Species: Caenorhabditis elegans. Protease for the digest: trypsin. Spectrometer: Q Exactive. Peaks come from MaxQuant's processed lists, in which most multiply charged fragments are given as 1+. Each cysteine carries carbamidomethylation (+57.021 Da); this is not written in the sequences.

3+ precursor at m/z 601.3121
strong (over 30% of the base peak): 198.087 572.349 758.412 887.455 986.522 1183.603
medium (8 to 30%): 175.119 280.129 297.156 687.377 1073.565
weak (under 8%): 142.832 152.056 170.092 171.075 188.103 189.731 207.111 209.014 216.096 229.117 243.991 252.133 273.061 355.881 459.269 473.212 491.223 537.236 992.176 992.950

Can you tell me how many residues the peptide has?
Its length is 16 residues.

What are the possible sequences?
EMALRQSVEADINGLR
Assignment confidence: 99%

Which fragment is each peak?
y1 +R 175.119; y4 +NGL 459.269; y5 +I 572.349; y6 +D 687.377; y7 +A 758.412; y8 +E 887.455; y9 +V 986.522; y10 +S 1073.565; y11-H2O 1183.603; int QS-CO 188.103; int QS-H2O 198.087; int QS 216.096; int VE 229.117

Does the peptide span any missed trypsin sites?
Yes, 1: after R5.

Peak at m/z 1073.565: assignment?
You are looking at y10 at m/z 1073.565, which corresponds to the last 10 residues (SVEADINGLR), charge 1+.

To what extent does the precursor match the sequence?
m/z calculated: 601.3124. Resulting error: -0.4 ppm.

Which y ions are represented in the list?
y1, y4, y5, y6, y7, y8, y9 and y10.